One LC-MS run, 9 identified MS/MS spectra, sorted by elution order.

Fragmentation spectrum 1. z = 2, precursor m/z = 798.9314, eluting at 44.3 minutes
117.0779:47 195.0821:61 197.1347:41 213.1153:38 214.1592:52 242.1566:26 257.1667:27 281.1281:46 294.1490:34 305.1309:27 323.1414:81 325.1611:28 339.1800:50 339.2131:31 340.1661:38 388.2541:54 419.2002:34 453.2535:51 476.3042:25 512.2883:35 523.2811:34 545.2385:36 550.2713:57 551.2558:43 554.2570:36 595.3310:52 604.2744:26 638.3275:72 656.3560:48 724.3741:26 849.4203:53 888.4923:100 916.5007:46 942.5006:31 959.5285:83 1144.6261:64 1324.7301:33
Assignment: NPQLNAAGTPTGSLQK [probable, 90%]
Chemical formula: C67H113N21O24
Error: +13.5 ppm
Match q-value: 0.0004
Order not shown by the fragments: N1-Q3, N5-A6, G8-S13, L14-K16
Assigned peaks:
888.4923	y9
959.5285	y10
323.1414	b3-NH3
638.3275	b6
1144.6261	y12
195.0821	b2-NH3
550.2713	b5-NH3
388.2541	y3
849.4203	b9-H2O
214.1592	int(QL-CO)
595.3310	int(PQLNAA)
453.2535	b4
340.1661	b3
339.2131	int(PQL)
942.5006	y10-NH3
257.1667	y2-H2O
242.1566	int(QL)

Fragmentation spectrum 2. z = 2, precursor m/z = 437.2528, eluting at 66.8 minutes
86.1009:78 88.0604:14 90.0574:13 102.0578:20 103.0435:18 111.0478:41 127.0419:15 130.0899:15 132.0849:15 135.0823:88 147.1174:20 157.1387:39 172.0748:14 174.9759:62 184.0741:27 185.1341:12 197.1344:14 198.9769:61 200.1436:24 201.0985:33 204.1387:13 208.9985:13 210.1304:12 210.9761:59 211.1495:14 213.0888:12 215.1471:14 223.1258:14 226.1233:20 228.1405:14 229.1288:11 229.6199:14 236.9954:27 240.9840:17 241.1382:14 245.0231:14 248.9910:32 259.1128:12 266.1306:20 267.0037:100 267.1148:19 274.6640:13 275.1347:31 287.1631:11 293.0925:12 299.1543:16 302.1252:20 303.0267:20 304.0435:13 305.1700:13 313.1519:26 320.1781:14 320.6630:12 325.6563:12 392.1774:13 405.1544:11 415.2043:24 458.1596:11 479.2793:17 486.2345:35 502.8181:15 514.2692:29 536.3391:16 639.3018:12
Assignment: AIWDIAGK [probable, 90%]
Chemical formula: C41H64N10O11
Error: +17.7 ppm
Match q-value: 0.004
Order not shown by the fragments: A1-I2, W3-D4, I5-A6
Assigned peaks:
157.1387	a2
486.2345	b4
147.1174	y1
130.0899	y1-NH3
204.1387	y2
185.1341	b2

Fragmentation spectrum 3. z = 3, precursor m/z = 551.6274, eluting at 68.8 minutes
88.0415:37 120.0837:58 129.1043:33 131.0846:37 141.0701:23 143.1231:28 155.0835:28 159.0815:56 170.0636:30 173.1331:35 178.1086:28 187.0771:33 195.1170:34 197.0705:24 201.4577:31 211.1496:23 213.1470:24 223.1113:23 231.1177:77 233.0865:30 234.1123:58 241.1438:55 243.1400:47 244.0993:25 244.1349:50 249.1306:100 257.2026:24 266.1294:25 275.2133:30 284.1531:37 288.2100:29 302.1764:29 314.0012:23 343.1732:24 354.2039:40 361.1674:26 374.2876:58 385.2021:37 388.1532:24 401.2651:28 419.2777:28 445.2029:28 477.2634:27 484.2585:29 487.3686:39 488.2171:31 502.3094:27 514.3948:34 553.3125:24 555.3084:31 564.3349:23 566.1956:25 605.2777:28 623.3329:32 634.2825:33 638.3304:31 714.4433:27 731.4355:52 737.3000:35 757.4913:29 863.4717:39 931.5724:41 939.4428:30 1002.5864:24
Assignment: GTEFESASLEDIVKK [secure, 99%]
Chemical formula: C72H117N17O27
Error: +18.1 ppm
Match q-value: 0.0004
Order not shown by the fragments: G1-T2, E3-S6, S8-L9, E10-D11
Assigned peaks:
120.0837	immonium F
374.2876	y3
159.0815	b2
731.4355	y6
931.5724	y8
487.3686	y4
131.0846	a2
88.0415	immonium D
129.1043	y1-H2O
275.2133	y2
714.4433	y6-NH3
257.2026	y2-H2O
1002.5864	y9
141.0701	b2-H2O

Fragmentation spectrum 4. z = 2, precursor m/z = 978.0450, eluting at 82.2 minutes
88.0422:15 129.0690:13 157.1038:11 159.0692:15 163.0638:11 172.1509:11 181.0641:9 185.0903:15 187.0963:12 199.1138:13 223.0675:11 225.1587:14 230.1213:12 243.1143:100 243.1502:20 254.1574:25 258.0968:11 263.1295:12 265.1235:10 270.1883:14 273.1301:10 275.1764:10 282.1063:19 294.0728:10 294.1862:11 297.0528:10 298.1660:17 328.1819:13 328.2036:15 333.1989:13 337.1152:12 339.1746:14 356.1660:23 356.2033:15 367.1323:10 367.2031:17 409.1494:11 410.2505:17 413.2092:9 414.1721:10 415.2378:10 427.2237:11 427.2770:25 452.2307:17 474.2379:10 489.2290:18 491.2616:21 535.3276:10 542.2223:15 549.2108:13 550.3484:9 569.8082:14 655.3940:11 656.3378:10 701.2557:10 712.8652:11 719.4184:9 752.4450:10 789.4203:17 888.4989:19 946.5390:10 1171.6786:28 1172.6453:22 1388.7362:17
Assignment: GQGIVLSEPSVVAVQASTGR [probable, 90%]
Chemical formula: C83H143N25O29
Error: +13.9 ppm
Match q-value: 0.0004
Order not shown by the fragments: G1-G3, V5-S7, P9-V11, A13-Q15, A16-S17, T18-R20
Assigned peaks:
243.1143	b3
1171.6786	y12
491.2616	y5
888.4989	y9
789.4203	y8
328.2036	a4
356.2033	b4
270.1883	int(GIV)
339.1746	b4-NH3
333.1989	y3
427.2237	int(LSEP)
655.3940	b7
474.2379	y5-NH3
550.3484	b6-H2O
413.2092	int(EPSV)

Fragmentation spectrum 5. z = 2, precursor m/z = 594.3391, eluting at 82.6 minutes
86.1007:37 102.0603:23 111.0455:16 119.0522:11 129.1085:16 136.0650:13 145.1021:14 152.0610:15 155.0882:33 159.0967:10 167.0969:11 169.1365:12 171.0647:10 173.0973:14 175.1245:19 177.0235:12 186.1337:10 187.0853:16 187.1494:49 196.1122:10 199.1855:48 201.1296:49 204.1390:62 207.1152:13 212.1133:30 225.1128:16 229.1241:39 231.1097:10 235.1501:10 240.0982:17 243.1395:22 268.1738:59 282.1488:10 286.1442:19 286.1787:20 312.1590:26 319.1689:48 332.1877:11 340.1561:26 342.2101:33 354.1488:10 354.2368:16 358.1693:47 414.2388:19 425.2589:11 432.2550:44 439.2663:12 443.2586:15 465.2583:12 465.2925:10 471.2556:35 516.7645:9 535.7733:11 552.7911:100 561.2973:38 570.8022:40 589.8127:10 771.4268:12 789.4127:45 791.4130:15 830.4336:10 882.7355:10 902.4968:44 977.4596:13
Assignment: ATLIDLELDGK [secure, 99%]
Chemical formula: C52H90N12O19
Error: +16.1 ppm
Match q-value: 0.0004
Order not shown by the fragments: A1-T2, D5-L6, G10-K11
Assigned peaks:
204.1390	y2
268.1738	b3-H2O
319.1689	y3
358.1693	int(DLE)
789.4127	y7
432.2550	y4
902.4968	y8
561.2973	y5
86.1007	immonium L/I
471.2556	int(IDLE)
342.2101	int(LID)
155.0882	b2-H2O
340.1561	int(DLE-H2O)
102.0603	immonium E
286.1787	b3
414.2388	y4-H2O
286.1442	int(LDG)
443.2586	int(TLID)
145.1021	a2
173.0973	b2

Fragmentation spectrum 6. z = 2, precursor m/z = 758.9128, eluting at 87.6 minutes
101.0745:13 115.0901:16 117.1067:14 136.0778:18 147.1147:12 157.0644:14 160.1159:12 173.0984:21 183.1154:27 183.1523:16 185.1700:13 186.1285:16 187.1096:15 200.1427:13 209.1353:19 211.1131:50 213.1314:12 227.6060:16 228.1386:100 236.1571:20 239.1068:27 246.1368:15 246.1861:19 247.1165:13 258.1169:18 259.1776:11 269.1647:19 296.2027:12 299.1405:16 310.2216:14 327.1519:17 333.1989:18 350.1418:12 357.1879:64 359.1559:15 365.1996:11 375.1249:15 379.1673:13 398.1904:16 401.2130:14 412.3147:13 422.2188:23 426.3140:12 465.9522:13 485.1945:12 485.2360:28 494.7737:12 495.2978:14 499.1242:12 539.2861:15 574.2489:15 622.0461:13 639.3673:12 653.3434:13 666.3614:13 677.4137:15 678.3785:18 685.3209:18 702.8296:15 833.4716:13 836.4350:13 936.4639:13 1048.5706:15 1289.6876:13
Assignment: VQEINTDLIASWK [probable, 90%]
Chemical formula: C68H109N17O22
Error: +11.7 ppm
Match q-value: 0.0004
Order not shown by the fragments: V1-Q2, I4-S11
Assigned peaks:
228.1386	b2
357.1879	b3
211.1131	b2-NH3
333.1989	y2
200.1427	a2
1289.6876	y11
101.0745	immonium Q
147.1147	y1

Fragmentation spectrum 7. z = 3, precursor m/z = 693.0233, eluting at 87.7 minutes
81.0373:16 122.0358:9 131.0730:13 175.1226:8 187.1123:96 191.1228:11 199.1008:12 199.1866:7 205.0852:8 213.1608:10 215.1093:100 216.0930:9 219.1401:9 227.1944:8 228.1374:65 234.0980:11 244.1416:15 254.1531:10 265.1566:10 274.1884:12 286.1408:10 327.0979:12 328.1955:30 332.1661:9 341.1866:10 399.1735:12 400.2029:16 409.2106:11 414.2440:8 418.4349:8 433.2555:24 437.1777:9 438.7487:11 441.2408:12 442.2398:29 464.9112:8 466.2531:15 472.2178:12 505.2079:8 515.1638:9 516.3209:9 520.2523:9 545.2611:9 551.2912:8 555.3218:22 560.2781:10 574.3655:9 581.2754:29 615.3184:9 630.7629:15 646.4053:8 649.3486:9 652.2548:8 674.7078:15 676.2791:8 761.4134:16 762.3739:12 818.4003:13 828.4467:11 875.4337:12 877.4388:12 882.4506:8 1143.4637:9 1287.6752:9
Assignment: DVLNLGDAGDVKEVADGYAR [probable, 90%]
Chemical formula: C88H141N25O33
Error: +17.2 ppm
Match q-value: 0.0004
Order not shown by the fragments: D1-V2, G6-A15, Y18-A19
Assigned peaks:
215.1093	b2
187.1123	a2
328.1955	b3
581.2754	y5
442.2398	b4
555.3218	b5
466.2531	y4
818.4003	y16++
875.4337	y17++
409.2106	y3
286.1408	int(LGD)
414.2440	a4
175.1226	y1

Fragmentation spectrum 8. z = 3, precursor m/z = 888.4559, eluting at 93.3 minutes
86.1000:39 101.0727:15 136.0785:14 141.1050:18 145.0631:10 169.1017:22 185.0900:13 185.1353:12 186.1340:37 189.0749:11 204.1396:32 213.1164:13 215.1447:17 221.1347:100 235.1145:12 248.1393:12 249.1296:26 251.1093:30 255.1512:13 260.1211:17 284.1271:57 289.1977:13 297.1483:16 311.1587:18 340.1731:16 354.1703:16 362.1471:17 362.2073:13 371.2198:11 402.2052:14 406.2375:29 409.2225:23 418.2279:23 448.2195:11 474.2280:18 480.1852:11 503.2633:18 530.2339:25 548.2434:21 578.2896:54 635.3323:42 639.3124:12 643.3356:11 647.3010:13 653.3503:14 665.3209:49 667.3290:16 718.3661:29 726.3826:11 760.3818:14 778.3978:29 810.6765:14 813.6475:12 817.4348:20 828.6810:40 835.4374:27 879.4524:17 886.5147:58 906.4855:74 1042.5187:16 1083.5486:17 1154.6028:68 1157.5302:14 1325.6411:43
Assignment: TFPGLHTETVALAPADYTISGDTTGK [secure, 99%]
Chemical formula: C118H183N29O41
Error: +12.5 ppm
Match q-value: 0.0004
Order not shown by the fragments: T1-F2, P3-H6, T7-V10, L12-A13, P14-A15, G21-D22, G25-K26
Assigned peaks:
221.1347	a2
1154.6028	b11
284.1271	int(PAD)
578.2896	y6
665.3209	y7
1325.6411	y13
635.3323	b6-H2O
86.1000	immonium L/I
204.1396	y2
406.2375	y4
778.3978	y8
249.1296	b2
409.2225	int(GLHT)
169.1017	int(AP)
548.2434	int(PADYT)
503.2633	y5-H2O
141.1050	int(AP-CO)
879.4524	y9
215.1447	int(TI)
1083.5486	b10
1042.5187	y10
1157.5302	y11
136.0785	immonium Y
760.3818	y8-H2O
653.3503	b6
647.3010	y7-H2O
185.1353	int(AL)
145.0631	int(SG)

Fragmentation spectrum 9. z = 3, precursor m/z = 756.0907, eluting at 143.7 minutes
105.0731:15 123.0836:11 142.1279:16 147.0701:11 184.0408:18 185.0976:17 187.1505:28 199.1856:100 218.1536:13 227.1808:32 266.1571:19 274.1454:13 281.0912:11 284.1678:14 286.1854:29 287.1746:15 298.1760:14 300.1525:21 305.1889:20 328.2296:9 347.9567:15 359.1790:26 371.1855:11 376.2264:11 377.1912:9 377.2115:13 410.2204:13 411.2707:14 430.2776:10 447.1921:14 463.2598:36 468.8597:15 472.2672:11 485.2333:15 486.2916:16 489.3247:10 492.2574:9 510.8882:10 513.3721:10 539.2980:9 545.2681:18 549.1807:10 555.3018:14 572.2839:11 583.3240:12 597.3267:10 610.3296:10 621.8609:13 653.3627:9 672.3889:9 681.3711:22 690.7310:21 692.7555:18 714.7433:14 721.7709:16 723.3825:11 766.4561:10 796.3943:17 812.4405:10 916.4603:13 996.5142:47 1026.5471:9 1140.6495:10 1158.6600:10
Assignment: LLGTGEVTTAITITVDAFSASAK [probable, 90%]
Chemical formula: C100H168N24O35
Error: +17.6 ppm
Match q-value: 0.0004
Order not shown by the fragments: G3-T12, T14-V15, A22-K23
Assigned peaks:
199.1856	a2
996.5142	y10
463.2598	y5
227.1808	b2
286.1854	int(TAI)
681.3711	y7
305.1889	y3
796.3943	y8
287.1746	y3-H2O
555.3018	y11++
218.1536	y2
274.1454	int(TTA)
376.2264	y4
597.3267	y12-NH3++
610.3296	y6
328.2296	int(ITI)
377.1912	int(AFSA)
653.3627	y13-H2O++

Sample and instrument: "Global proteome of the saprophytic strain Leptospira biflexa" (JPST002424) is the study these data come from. Sample conditions: organism: Leptospira biflexa; strain: serovar Patoc strain Patoc 1 (Paris); fraction: gel section 9. The proteins underwent trypsin digestion. The mass spectrometer used for acquisition was Q Exactive.